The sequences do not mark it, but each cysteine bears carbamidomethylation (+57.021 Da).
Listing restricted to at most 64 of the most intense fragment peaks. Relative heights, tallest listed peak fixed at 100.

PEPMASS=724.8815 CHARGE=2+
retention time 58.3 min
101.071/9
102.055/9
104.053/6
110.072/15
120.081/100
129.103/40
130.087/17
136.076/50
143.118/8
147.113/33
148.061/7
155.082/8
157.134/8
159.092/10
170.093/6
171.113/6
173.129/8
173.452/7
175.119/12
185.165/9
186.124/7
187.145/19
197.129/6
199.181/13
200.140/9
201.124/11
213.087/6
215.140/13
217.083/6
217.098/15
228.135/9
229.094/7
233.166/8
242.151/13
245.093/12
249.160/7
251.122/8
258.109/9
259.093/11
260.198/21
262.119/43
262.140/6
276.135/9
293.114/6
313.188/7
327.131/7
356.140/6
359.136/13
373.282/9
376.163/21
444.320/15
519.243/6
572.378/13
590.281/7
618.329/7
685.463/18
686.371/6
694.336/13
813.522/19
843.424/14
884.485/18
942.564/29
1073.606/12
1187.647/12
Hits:
- FNNMEQLQAIIK [0.99]
Calculated mass: 1447.7493 Da
Precursor error: -0.6 ppm
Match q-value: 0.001
Precursor neutral mass: 1447.748 Da
Termini: one end was not made by the enzyme
Assigned peaks:
101.071/9 imm Q
102.055/9 imm E
104.053/6 imm M
110.072/15 ?
120.081/100 imm F
129.103/40 y1-H2O+
130.087/17 y1-NH3+
136.076/50 ?
143.118/8 ?
147.113/33 y1+
148.061/7 ?
155.082/8 ?
157.134/8 ?
159.092/10 ?
170.093/6 ?
171.113/6 ?
173.129/8 ?
173.452/7 ?
175.119/12 ?
185.165/9 ?
186.124/7 ?
187.145/19 ?
197.129/6 ?
199.181/13 ?
200.140/9 ?
201.124/11 ?
213.087/6 ?
215.140/13 ?
217.083/6 ?
217.098/15 ?
228.135/9 ?
229.094/7 NN internal
233.166/8 ?
242.151/13 QL internal
245.093/12 b2-NH3+
249.160/7 ?
251.122/8 ?
258.109/9 EQ internal
259.093/11 ?
260.198/21 y2+
262.119/43 b2+
262.140/6 ?
276.135/9 ?
293.114/6 ?
313.188/7 LQA internal
327.131/7 ?
356.140/6 ?
359.136/13 b3-NH3+
373.282/9 y3+
376.163/21 b3+
444.320/15 y4+
519.243/6 ?
572.378/13 y5+
590.281/7 ?
618.329/7 ?
685.463/18 y6+
686.371/6 ?
694.336/13 ?
813.522/19 y7+
843.424/14 ?
884.485/18 ?
942.564/29 y8+
1073.606/12 y9+
1187.647/12 y10+

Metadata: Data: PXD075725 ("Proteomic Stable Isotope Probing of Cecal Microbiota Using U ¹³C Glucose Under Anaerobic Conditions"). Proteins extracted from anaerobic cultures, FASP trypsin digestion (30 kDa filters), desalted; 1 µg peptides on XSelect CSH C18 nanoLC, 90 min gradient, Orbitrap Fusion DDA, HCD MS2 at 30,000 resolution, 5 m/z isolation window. Conditions of this sample: organism: mouse cecal microbiota; treatment: 100% U-13C glucose labelling; medium: deoxygenated M9 medium with 0.3 g/L sodium thioglycolate; setting: anaerobic incubation. The digesting enzyme was trypsin. Tandem mass spectra were obtained on Orbitrap Fusion Lumos by means of HCD fragmentation.